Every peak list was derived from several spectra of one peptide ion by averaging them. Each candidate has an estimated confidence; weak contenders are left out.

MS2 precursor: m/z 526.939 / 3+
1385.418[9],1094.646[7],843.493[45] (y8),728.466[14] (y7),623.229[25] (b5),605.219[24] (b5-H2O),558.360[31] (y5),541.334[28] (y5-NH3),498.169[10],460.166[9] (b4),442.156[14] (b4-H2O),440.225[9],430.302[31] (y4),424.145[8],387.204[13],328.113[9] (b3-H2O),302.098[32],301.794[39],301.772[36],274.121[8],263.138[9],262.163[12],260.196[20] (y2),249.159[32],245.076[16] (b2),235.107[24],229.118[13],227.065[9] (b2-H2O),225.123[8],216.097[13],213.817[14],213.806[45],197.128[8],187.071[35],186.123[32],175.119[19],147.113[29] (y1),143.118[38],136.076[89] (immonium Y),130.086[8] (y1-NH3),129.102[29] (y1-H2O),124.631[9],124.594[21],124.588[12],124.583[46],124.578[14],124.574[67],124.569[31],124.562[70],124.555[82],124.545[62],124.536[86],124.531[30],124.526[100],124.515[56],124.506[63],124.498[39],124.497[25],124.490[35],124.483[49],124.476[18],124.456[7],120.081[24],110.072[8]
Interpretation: EDTNYLDGIQGLLK (prob. 99%)
Modifications: none | Molecular formula: C69H111N17O25 | Matched intensity: 23% | Bonds covered: 9 of 13 | Protein match: Uncharacterized protein YjjA (yjjA, P18390) | Location: 113-126 | Stretches of unproven order: E1-D2, T3-N4, G8-I9, G11-L12

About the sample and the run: The sample was prepared from Escherichia coli. Which fragmentation method? HCD.